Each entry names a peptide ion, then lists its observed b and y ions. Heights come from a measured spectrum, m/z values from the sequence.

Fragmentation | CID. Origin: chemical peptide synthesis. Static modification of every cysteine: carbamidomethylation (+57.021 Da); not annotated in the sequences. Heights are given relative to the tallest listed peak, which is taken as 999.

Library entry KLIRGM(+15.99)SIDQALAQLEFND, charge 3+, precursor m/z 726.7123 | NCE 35
242.186 : 15 <b2>
248.088 : 30 <y2>
256.189 : 1 <b4^2>
355.270 : 60 <b3>
358.218 : 16 <b6^2>
395.156 : 70 <y3>
458.276 : 38 <b8^2>
511.371 : 16 <b4>
515.789 : 65 <b9^2>
524.199 : 66 <y4>
568.393 : 24 <b5>
579.819 : 62 <b10^2>
615.337 : 108 <b11^2>
637.283 : 154 <y5>
671.879 : 259 <b12^2>
707.398 : 174 <b13^2>
715.428 : 109 <b6>
765.341 : 70 <y6>
771.427 : 330 <b14^2>
802.460 : 12 <b7>
827.969 : 391 <b15^2>
836.378 : 126 <y7>
892.490 : 999 <b16^2>
912.433 : 30 <y16^2>
915.544 : 26 <b8>
949.463 : 75 <y8>
966.025 : 734 <b17^2>
968.975 : 39 <y17^2>
1020.500 : 19 <y9>
1023.046 : 102 <b18^2>
1025.517 : 49 <y18^2>
1030.571 : 20 <b9>
1148.558 : 21 <y10>
1158.630 : 5 <b10>
1229.667 : 1 <b11>
1263.585 : 4 <y11>
1342.751 : 1 <b12>
1376.669 : 2 <y12>
1413.788 : 2 <b13>
1463.701 : 1 <y13>

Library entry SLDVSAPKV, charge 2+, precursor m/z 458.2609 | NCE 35
201.123 : 300 <b2>
246.181 : 33 <y2>
251.155 : 1 <y5^2>
316.150 : 249 <b3>
343.234 : 266 <y3>
358.203 : 13 <y7^2>
399.721 : 46 <b8^2>
414.271 : 177 <y4>
415.219 : 341 <b4>
501.303 : 593 <y5>
502.251 : 249 <b5>
573.288 : 125 <b6>
600.372 : 179 <y6>
670.341 : 15 <b7>
715.398 : 999 <y7>
798.436 : 56 <b8>
828.483 : 3 <y8>

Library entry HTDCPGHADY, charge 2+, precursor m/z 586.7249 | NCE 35
182.081 : 71 <y1>
239.114 : 69 <b2>
297.108 : 7 <y2>
354.141 : 88 <b3>
368.145 : 22 <y3>
403.156 : 288 <b7^2>
410.158 : 55 <y7^2>
438.674 : 358 <b8^2>
496.188 : 999 <b9^2>
505.204 : 523 <y4>
514.171 : 65 <b4>
518.195 : 35 <y9^2>
562.226 : 51 <y5>
611.224 : 4 <b5>
659.278 : 122 <y6>
668.246 : 68 <b6>
805.305 : 93 <b7>
819.309 : 73 <y7>
876.342 : 9 <b8>
934.336 : 130 <y8>
991.369 : 6 <b9>
1035.384 : 110 <y9>

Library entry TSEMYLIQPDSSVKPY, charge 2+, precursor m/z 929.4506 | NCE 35
279.134 : 142 <y2>
318.130 : 7 <b3>
407.229 : 177 <y3>
449.170 : 10 <b4>
506.297 : 11 <y4>
567.295 : 8 <y10^2>
593.329 : 47 <y5>
612.233 : 31 <b5>
680.361 : 364 <y6>
705.369 : 8 <y12^2>
725.317 : 173 <b6>
770.889 : 3 <y13^2>
790.387 : 9 <b14^2>
795.388 : 17 <y7>
835.411 : 21 <y14^2>
838.401 : 375 <b7>
892.441 : 999 <y8>
966.460 : 324 <b8>
1020.500 : 452 <y9>
1063.513 : 8 <b9>
1133.584 : 254 <y10>
1178.540 : 217 <b10>
1246.668 : 152 <y11>
1265.572 : 43 <b11>
1352.604 : 17 <b12>
1409.731 : 56 <y12>
1451.672 : 233 <b13>
1540.772 : 9 <y13>
1579.767 : 448 <b14>
1669.814 : 1 <y14>
1676.820 : 1 <b15>

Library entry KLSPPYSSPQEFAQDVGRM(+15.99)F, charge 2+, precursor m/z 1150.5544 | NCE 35
329.218 : 2 <b3>
426.271 : 4 <b4>
469.223 : 4 <y3>
523.324 : 3 <b5>
526.244 : 33 <y4>
543.285 : 7 <b10^2>
608.277 : 4 <y10^2>
625.313 : 175 <y5>
672.306 : 5 <y11^2>
681.340 : 2 <b12^2>
686.387 : 23 <b6>
716.859 : 2 <b13^2>
720.832 : 4 <y12^2>
740.340 : 41 <y6>
764.348 : 4 <y13^2>
773.419 : 29 <b7>
807.865 : 5 <y14^2>
838.402 : 7 <b15^2>
860.451 : 48 <b8>
868.398 : 31 <y7>
889.396 : 8 <y15^2>
916.447 : 3 <b17^2>
937.923 : 56 <y16^2>
939.435 : 62 <y8>
957.504 : 20 <b9>
986.449 : 999 <y17^2>
994.497 : 54 <b18^2>
1029.965 : 147 <y18^2>
1068.015 : 64 <b19^2>
1085.563 : 21 <b10>
1086.504 : 117 <y9>
1086.507 : 117 <y19^2>

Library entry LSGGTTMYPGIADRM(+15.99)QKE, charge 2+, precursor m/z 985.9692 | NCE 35
315.166 : 6 <b4>
404.214 : 8 <y3>
416.214 : 10 <b5>
517.262 : 57 <b6>
532.264 : 5 <y9^2>
551.249 : 15 <y4>
580.790 : 36 <y10^2>
648.302 : 29 <b7>
662.322 : 76 <y11^2>
707.350 : 199 <y5>
727.842 : 47 <y12^2>
778.366 : 40 <y13^2>
784.366 : 17 <b15^2>
811.365 : 116 <b8>
822.377 : 64 <y6>
828.890 : 50 <y14^2>
848.395 : 118 <b16^2>
857.400 : 73 <y15^2>
885.911 : 233 <y16^2>
893.415 : 202 <y7>
908.418 : 24 <b9>
912.443 : 360 <b17^2>
929.427 : 110 <y17^2>
965.440 : 34 <b10>
1006.499 : 23 <y8>
1063.520 : 68 <y9>
1078.524 : 84 <b11>
1149.561 : 27 <b12>
1160.573 : 999 <y10>
1264.588 : 89 <b13>
1323.636 : 308 <y11>
1420.689 : 34 <b14>
1454.677 : 52 <y12>
1555.724 : 15 <y13>
1567.724 : 9 <b15>
1656.772 : 5 <y14>
1695.783 : 43 <b16>
1713.793 : 2 <y15>
1770.815 : 1 <y16>

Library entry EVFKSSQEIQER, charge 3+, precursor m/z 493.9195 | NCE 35
152.584 : 1 <y2^2>
175.119 : 113 <y1>
216.614 : 66 <y3^2>
229.118 : 15 <b2>
273.156 : 177 <y4^2>
296.160 : 5 <b5^2>
304.162 : 171 <y2>
337.677 : 90 <y5^2>
339.676 : 10 <b6^2>
376.187 : 12 <b3>
401.706 : 133 <y6^2>
403.706 : 21 <b7^2>
432.220 : 999 <y3>
445.222 : 78 <y7^2>
468.227 : 46 <b8^2>
488.738 : 39 <y8^2>
504.282 : 11 <b4>
524.769 : 39 <b9^2>
545.304 : 342 <y4>
552.786 : 208 <y9^2>
588.798 : 10 <b10^2>
591.314 : 11 <b5>
626.320 : 290 <y10^2>
653.320 : 12 <b11^2>
674.347 : 282 <y5>
678.346 : 15 <b6>
802.405 : 18 <y6>
806.404 : 5 <b7>
889.437 : 2 <y7>
935.447 : 6 <b8>
1048.531 : 2 <b9>

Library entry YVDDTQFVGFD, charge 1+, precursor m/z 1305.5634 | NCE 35
378.166 : 22 <b3>
437.203 : 6 <y4>
493.193 : 43 <b4>
584.271 : 39 <y5>
594.241 : 48 <b5>
712.330 : 56 <y6>
722.299 : 139 <b6>
813.378 : 49 <y7>
869.368 : 422 <b7>
928.405 : 11 <y8>
968.436 : 999 <b8>
1025.457 : 234 <b9>
1043.432 : 37 <y9>
1142.500 : 3 <y10>
1172.526 : 918 <b10>

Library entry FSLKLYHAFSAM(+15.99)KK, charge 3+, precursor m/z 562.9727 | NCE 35
235.108 : 103 <b2>
247.144 : 6 <y4^2>
275.208 : 20 <y2>
290.660 : 12 <y5^2>
295.189 : 7 <b5^2>
348.192 : 14 <b3>
364.194 : 56 <y6^2>
376.721 : 13 <b6^2>
399.713 : 230 <y7^2>
422.243 : 115 <y3>
445.250 : 624 <b7^2>
468.242 : 111 <y8^2>
476.287 : 41 <b4>
480.769 : 577 <b8^2>
493.280 : 170 <y4>
549.774 : 121 <y9^2>
554.303 : 121 <b9^2>
580.312 : 309 <y5>
589.371 : 74 <b5>
597.819 : 88 <b10^2>
606.316 : 376 <y10^2>
633.338 : 40 <b11^2>
670.363 : 229 <y11^2>
706.855 : 190 <b12^2>
726.905 : 359 <y12^2>
727.381 : 999 <y6>
752.434 : 163 <b6>
770.421 : 540 <y13^2>
770.903 : 540 <b13^2>
798.418 : 429 <y7>
889.493 : 155 <b7>
935.477 : 27 <y8>
960.530 : 55 <b8>
1098.540 : 18 <y9>
1107.599 : 23 <b9>
1194.631 : 9 <b10>
1211.624 : 9 <y10>
1265.668 : 20 <b11>
1412.703 : 5 <b12>

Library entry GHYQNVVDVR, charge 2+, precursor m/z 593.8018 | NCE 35
175.119 : 38 <y1>
195.088 : 259 <b2>
274.187 : 325 <y2>
294.179 : 393 <y5^2>
300.630 : 5 <b5^2>
350.164 : 2 <b6^2>
351.201 : 4 <y6^2>
358.151 : 255 <b3>
389.214 : 150 <y3>
415.230 : 5 <y7^2>
457.212 : 8 <b8^2>
486.210 : 101 <b4>
488.283 : 233 <y4>
496.762 : 22 <y8^2>
565.291 : 165 <y9^2>
587.351 : 94 <y5>
600.253 : 19 <b5>
699.321 : 173 <b6>
701.394 : 257 <y6>
798.389 : 151 <b7>
829.453 : 393 <y7>
913.416 : 316 <b8>
992.516 : 999 <y8>
1012.485 : 91 <b9>

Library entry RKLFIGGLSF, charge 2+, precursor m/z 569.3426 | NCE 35
166.086 : 98 <y1>
253.118 : 405 <y2>
285.203 : 50 <b2>
358.234 : 20 <b6^2>
366.202 : 30 <y3>
386.745 : 120 <b7^2>
398.287 : 126 <b3>
423.224 : 47 <y4>
443.287 : 377 <b8^2>
480.245 : 109 <y5>
486.803 : 999 <b9^2>
491.292 : 20 <y9^2>
545.356 : 212 <b4>
593.329 : 80 <y6>
658.440 : 507 <b5>
715.461 : 184 <b6>
740.398 : 63 <y7>
772.483 : 321 <b7>
853.482 : 24 <y8>
885.567 : 578 <b8>
972.599 : 113 <b9>
981.577 : 6 <y9>

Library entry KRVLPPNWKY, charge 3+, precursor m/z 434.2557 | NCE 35
143.105 : 3 <b2^2>
182.081 : 235 <y1>
192.640 : 4 <b3^2>
248.631 : 16 <y3^2>
249.182 : 93 <b4^2>
285.203 : 41 <b2>
297.708 : 830 <b5^2>
310.176 : 65 <y2>
346.234 : 325 <b6^2>
354.179 : 95 <y5^2>
384.272 : 26 <b3>
402.706 : 999 <y6^2>
403.256 : 495 <b7^2>
459.248 : 9 <y7^2>
496.255 : 407 <y3>
496.295 : 407 <b8^2>
497.356 : 615 <b4>
560.343 : 386 <b9^2>
586.832 : 50 <y9^2>
594.409 : 111 <b5>
610.298 : 288 <y4>
691.461 : 30 <b6>
707.351 : 704 <y5>
804.404 : 125 <y6>
805.504 : 85 <b7>
917.488 : 1 <y7>
991.584 : 35 <b8>
1016.556 : 1 <y8>